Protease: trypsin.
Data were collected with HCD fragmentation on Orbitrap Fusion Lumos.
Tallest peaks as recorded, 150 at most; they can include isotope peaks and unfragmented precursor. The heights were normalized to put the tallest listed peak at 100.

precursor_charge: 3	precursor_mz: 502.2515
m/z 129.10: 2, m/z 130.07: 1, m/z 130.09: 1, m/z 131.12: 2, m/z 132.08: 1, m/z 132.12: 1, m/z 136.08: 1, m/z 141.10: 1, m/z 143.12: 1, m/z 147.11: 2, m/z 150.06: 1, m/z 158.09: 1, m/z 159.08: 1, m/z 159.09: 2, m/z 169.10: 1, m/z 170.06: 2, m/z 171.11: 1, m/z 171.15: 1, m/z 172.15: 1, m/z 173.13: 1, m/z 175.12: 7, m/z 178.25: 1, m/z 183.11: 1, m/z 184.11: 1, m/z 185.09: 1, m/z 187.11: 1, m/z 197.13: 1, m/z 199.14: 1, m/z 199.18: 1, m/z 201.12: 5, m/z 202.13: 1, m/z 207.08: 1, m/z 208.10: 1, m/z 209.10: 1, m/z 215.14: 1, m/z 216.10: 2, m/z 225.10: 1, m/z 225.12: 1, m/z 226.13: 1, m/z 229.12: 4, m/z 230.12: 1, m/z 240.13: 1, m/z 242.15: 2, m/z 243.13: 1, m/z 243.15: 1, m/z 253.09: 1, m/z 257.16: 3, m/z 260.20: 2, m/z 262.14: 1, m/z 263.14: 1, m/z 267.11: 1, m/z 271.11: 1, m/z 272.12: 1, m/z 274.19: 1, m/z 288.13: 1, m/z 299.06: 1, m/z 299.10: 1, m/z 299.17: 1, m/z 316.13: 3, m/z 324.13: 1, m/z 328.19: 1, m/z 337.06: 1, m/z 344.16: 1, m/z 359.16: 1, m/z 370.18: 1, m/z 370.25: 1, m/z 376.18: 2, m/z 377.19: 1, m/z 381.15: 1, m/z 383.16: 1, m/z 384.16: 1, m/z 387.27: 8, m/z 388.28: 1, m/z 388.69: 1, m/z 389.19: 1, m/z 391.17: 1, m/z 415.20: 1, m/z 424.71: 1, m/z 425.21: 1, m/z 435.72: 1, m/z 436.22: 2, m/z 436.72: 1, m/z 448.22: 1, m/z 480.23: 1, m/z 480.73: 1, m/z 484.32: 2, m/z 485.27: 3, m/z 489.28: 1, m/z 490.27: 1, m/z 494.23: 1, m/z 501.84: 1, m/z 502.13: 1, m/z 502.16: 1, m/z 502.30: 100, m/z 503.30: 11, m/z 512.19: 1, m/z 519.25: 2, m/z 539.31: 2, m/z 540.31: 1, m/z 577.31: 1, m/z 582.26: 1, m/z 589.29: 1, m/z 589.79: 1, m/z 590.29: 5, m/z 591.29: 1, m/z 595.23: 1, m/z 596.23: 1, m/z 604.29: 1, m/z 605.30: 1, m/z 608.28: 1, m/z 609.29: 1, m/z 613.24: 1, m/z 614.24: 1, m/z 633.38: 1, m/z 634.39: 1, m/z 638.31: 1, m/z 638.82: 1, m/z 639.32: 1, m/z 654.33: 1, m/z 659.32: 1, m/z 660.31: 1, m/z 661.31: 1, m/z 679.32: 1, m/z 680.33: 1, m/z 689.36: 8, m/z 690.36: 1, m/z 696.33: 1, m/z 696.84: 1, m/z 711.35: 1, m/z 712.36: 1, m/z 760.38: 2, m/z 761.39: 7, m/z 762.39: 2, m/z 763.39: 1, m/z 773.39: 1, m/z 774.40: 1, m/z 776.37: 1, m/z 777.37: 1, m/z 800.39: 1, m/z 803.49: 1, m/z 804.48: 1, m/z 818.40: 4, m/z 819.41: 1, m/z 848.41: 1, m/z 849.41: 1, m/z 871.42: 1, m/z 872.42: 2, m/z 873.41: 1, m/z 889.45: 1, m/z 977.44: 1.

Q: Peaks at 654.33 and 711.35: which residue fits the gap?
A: A residue mass of 57.02, that of glycine (G), matches the observed gap of 57.02.

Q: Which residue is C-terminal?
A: Arginine, symbol R.

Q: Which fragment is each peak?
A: 175.12 y1 +R; 539.31 y4 +HIN; 654.33 y5 +D; 711.35 y6 +G; 848.41 y7 +H; 424.71 y7 2+; 589.29 y10 2+ +SIE; 696.33 y12 2+ +DV; 229.12 b2 +LD; 328.19 b3 +V; 158.09 y1-NH3; 480.23 y8-H2O 2+; 201.12 a2; 202.13 a2 isotope; 230.12 b2 isotope; 425.21 y7 2+ isotope; 480.73 y8-H2O 2+ isotope; 540.31 y4 isotope; 589.79 y10 2+ isotope; 696.84 y12 2+ isotope; 712.36 y6 isotope; 849.41 y7 isotope

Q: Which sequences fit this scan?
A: LDVSIEHGDHINR, very likely, 90%
Likely also present: LQGVDINDK, charge 2, m/z 501.27; its peaks: 147.11 y1; 242.15 b2; 262.14 y2; 299.17 b3; 376.18 y3; 604.29 y5; 760.38 y7